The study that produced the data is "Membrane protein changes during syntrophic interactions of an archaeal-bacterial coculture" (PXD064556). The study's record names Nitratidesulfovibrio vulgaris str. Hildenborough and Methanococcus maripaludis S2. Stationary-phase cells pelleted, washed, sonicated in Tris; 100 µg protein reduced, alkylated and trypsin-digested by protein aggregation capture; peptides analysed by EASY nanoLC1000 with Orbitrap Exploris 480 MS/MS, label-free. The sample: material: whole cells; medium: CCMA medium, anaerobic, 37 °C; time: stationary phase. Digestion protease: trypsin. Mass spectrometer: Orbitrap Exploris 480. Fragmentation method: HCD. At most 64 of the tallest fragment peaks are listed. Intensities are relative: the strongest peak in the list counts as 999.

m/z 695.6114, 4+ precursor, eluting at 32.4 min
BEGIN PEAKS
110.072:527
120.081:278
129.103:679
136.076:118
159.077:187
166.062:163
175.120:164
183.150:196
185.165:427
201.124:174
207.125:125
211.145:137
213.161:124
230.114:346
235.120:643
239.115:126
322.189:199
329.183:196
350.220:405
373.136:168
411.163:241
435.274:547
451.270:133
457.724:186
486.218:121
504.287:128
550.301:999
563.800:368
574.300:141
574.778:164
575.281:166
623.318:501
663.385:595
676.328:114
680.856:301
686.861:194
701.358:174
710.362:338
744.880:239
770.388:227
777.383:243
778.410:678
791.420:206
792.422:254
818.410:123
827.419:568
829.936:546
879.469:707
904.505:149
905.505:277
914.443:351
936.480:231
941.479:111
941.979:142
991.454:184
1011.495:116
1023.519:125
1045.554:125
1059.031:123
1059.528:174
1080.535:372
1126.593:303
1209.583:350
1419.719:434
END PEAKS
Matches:
1. VLHTGDFKIDPHPLEGSGTDLDLFR [confident]
Formula: C125H191N33O39
Calculated monoisotopic mass: 2778.3977 Da
Precursor mass error: +6.8 ppm
Backbone bonds with an ion: 19 of 24
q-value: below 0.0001
Source protein: Ribonuclease J (rnj, Q72DQ3)
Order not fixed by the main ion series: V1-L2, G5-D6, I9-D10, P11-H12, P13-L14
Explained peaks:
BEGIN PEAKS
110.072:527 <H immonium>
120.081:278 <F immonium>
129.103:679 <unassigned>
136.076:118 <unassigned>
159.077:187 <internal TG>
166.062:163 <unassigned>
175.120:164 <y1>
183.150:196 <internal PL-CO>
185.165:427 <a2>
201.124:174 <unassigned>
207.125:125 <internal PH-CO>
211.145:137 <internal PL>
213.161:124 <b2>
230.114:346 <unassigned>
235.120:643 <internal PH>
239.115:126 <internal HT>
322.189:199 <y2>
329.183:196 <unassigned>
350.220:405 <b3>
373.136:168 <unassigned>
411.163:241 <internal HTGD>
435.274:547 <y3>
451.270:133 <b4>
457.724:186 <unassigned>
486.218:121 <unassigned>
504.287:128 <internal DFKI>
550.301:999 <y4>
563.800:368 <b10 2+>
574.300:141 <internal PHPLE>
574.778:164 <unassigned>
575.281:166 <unassigned>
623.318:501 <b6>
663.385:595 <y5>
676.328:114 <unassigned>
680.856:301 <b12 2+>
686.861:194 <unassigned>
701.358:174 <y13-H2O 2+>
710.362:338 <y13 2+>
744.880:239 <unassigned>
770.388:227 <b7>
777.383:243 <unassigned>
778.410:678 <y6>
791.420:206 <unassigned>
792.422:254 <unassigned>
818.410:123 <y15-H2O 2+>
827.419:568 <y15 2+>
829.936:546 <unassigned>
879.469:707 <y7>
904.505:149 <unassigned>
905.505:277 <unassigned>
914.443:351 <unassigned>
936.480:231 <y8>
941.479:111 <y17 2+>
941.979:142 <b18-H2O 2+>
991.454:184 <unassigned>
1011.495:116 <unassigned>
1023.519:125 <y9>
1045.554:125 <unassigned>
1059.031:123 <b20 2+>
1059.528:174 <b20 2+ iso1>
1080.535:372 <y10>
1126.593:303 <b10>
1209.583:350 <y11>
1419.719:434 <y13>
END PEAKS